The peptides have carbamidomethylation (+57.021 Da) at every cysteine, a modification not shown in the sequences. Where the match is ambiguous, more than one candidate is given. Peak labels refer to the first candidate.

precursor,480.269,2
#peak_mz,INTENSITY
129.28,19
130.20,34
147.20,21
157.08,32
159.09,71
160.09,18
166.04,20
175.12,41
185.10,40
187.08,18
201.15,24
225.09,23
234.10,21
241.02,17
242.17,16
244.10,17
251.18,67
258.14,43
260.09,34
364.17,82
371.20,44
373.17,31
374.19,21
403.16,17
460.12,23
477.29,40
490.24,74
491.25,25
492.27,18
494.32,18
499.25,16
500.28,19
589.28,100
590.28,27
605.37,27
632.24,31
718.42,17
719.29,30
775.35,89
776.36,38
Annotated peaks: 157.08 [a2], 159.09 [immonium W], 175.12 [y1], 185.10 [b2], 371.20 [b3], 403.16 [y3], 490.24 [y4], 491.25 [y4 isotope], 589.28 [y5], 590.28 [y5 isotope], 775.35 [y6], 776.36 [y6 isotope]
Peptide candidates:
1) ALWVSIDR (prob. 99%)
Mods: none | Molecular formula: C44H70N12O12 | Explained intensity: 44% | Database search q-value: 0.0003 | Protein match: NUDIX hydrolase (Tery_3750, Q10Y72) | Organism: Trichodesmium erythraeum | Order taken from the database: A1-L2, I6-D7

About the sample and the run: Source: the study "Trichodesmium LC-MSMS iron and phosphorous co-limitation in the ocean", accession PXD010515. Organism of origin: Trichodesmium erythraeum IMS101. Sample conditions: strain: IMS101. Proteolysis was carried out with trypsin. The instrument used was Orbitrap Fusion. Fragments were measured at unit resolution, so match them within 0.5 m/z.